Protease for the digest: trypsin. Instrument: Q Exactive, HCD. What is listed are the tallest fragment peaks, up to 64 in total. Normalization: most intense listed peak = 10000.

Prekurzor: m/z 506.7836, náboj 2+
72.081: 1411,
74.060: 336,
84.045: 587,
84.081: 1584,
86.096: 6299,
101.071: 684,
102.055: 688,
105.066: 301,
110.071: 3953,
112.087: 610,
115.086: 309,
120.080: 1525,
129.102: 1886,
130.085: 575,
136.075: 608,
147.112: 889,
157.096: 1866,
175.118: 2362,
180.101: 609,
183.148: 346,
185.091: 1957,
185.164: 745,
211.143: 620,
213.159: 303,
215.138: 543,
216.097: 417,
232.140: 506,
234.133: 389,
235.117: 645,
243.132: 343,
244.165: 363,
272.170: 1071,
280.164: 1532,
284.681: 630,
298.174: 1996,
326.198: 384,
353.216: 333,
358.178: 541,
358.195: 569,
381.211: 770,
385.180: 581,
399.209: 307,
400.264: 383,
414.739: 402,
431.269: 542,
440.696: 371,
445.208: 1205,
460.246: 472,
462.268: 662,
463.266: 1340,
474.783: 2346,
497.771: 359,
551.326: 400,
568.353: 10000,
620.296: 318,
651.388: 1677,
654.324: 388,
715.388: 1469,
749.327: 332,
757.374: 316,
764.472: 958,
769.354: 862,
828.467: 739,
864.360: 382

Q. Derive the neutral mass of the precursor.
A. 1011.553 Da, from (m/z − 1.00728) × 2.

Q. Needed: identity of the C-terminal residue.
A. The residue is arginine (R).

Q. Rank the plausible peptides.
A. SPLM[Oxidation]PAKPR
Confidence in the match: 0.99

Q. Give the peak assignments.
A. 84.08 is imm K-NH3, 86.10 is imm L/I, 112.09 is imm R-NH3, 157.10 is a_2+, 175.12 is y_1+, 183.15 is internal PL-CO, 185.09 is b_2+, 211.14 is internal PL, 272.17 is y_2+, 280.16 is b_3-H2O+, 284.68 is y_5++, 298.17 is b_3+, 326.20 is y_6-CH4SO++, 358.18 is internal PLM[Oxidation], 358.20 is y_6++, 381.21 is b_4-CH4SO+, 400.26 is y_3+, 414.74 is y_7++, 431.27 is y_8-CH4SO++, 445.21 is b_4+, 463.27 is y_8++, 474.78 is precursor-CH4SO++, 497.77 is precursor-H2O++, 551.33 is y_5-NH3+, 568.35 is y_5+, 651.39 is y_6-CH4SO+, 715.39 is y_6+, 764.47 is y_7-CH4SO+, 828.47 is y_7+

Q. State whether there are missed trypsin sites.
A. Count: 0.